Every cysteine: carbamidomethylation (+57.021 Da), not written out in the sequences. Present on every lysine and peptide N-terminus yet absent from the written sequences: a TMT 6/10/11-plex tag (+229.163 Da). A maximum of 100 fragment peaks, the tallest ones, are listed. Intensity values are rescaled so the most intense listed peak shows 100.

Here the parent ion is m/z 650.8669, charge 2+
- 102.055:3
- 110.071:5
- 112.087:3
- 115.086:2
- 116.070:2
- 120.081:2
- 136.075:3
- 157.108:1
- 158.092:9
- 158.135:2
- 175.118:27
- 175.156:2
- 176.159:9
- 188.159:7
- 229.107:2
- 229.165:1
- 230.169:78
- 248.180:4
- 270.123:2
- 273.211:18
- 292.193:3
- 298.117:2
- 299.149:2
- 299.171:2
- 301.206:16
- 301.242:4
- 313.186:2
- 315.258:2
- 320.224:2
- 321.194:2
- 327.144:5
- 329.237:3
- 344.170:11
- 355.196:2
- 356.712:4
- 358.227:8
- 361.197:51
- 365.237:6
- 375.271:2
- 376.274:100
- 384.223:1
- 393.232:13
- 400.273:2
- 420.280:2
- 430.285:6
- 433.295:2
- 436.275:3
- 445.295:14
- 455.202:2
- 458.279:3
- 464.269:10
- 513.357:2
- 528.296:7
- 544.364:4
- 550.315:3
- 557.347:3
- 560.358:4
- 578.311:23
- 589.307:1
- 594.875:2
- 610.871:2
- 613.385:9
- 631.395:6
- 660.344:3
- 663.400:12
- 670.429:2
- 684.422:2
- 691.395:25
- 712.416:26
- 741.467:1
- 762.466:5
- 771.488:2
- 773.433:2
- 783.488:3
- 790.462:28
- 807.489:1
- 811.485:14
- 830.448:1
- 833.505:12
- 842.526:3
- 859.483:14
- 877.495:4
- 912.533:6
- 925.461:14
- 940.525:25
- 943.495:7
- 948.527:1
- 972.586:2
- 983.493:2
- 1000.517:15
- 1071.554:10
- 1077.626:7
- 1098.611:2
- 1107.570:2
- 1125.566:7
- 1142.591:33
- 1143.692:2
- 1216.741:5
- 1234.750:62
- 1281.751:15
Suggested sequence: AGP[Oxidation]GIAVEWR
Confidence in the match: 90%
Alternative assignments: none
PTMs: oxidation on P3 | Elemental formula: C56[13C]4H94N15[15N]O16 | Error: +4.2 ppm | Bonds covered: 9 of 9 | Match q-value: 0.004 | Measured neutral mass: 1299.719 Da | Stretches of unproven order: none
Peak labels:
* 102.055 = immonium E
* 112.087 = immonium R-17
* 157.108 = y1-18
* 158.092 = y1-17
* 175.118 = y1
* 230.169 = whole tag
* 273.211 = a1
* 301.206 = b1
* 344.170 = y2-17
* 355.196 = internal P[Oxidation]GIA
* 358.227 = b2
* 361.197 = y2
* 528.296 = b4
* 589.307 = y4
* 660.344 = y5
* 684.422 = a6
* 712.416 = b6
* 773.433 = y6
* 783.488 = a7
* 811.485 = b7
* 830.448 = y7
* 912.533 = a8
* 940.525 = b8
* 943.495 = y8
* 983.493 = y9-17
* 1000.517 = y9

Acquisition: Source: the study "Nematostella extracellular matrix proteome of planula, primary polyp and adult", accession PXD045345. Organism of origin: Nematostella vectensis. Experimental condition: material: decellularized mesoglea (extracellular matrix). Digested with trypsin. Data acquired on Q Exactive.